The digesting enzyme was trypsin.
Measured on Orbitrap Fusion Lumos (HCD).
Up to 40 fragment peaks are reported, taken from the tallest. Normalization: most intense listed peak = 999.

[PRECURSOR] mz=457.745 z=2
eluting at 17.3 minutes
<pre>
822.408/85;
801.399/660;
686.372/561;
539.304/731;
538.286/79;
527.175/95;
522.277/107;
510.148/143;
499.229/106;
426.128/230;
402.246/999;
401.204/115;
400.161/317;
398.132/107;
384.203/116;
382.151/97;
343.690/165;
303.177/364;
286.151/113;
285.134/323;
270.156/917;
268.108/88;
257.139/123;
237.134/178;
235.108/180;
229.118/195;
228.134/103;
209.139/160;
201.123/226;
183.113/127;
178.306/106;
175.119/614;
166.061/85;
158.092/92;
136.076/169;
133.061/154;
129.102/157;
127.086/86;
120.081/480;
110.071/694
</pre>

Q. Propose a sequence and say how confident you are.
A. IDFHVQR
Estimated confidence: 99%

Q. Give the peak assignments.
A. 110.07 immonium H; 120.08 immonium F; 158.09 y1-NH3; 175.12 y1; 201.12 a2; 209.14 HV-CO internal; 228.13 VQ internal; 229.12 b2; 237.13 HV internal; 257.14 FH-CO internal; 270.16 y4++; 285.13 FH internal; 286.15 y2-NH3; 303.18 y2; 343.69 y5++; 384.20 FHV internal; 400.16 DFH internal; 401.20 y6++; 402.25 y3; 499.23 DFHV internal; 522.28 y4-NH3; 539.30 y4; 686.37 y5; 801.40 y6

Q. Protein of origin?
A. Rho GDP-dissociation inhibitor 3 (O3P69_002348, A0AAW0V6U8), residues 135 to 141.